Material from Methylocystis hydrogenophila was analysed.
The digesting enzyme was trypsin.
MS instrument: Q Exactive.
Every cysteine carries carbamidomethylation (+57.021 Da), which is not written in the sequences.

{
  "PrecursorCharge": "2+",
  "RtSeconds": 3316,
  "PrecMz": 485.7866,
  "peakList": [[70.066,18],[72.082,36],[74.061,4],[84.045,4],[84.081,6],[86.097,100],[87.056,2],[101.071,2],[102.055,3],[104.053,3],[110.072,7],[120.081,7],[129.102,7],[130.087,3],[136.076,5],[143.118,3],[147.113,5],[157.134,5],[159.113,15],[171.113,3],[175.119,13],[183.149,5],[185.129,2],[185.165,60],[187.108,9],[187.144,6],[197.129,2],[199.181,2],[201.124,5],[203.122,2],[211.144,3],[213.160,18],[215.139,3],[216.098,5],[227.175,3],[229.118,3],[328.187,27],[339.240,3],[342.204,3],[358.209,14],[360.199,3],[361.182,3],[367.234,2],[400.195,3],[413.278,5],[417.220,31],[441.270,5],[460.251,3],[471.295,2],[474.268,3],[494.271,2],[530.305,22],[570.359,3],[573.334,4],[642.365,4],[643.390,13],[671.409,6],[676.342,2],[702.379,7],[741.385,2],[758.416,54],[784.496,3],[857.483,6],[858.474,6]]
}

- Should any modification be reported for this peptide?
  No, there is none to report.

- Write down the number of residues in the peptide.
  Its length is 9 residues.

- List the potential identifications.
  LVDLIGGQR
Estimated confidence: 0.99
Next best: n/a

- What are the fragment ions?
  72.082  imm(V)
84.045  imm(Q-NH3)
86.097  imm(L/I)
101.071  imm(Q)
175.119  y1
185.165  a2
199.181  int LI-CO
201.124  int DL-CO
213.160  b2
227.175  int LI
229.118  int DL
328.187  b3
342.204  int DLI
360.199  y3
400.195  y4-NH3
413.278  a4
417.220  y4
441.270  b4
530.305  y5
643.390  y6
741.385  y7-NH3
758.416  y7
857.483  y8
Probable second peptide in the scan: LGVELVEGR (2+, m/z 486.28): b2 171.113, y3 361.182, y4 460.251, y5 573.334, y6 702.379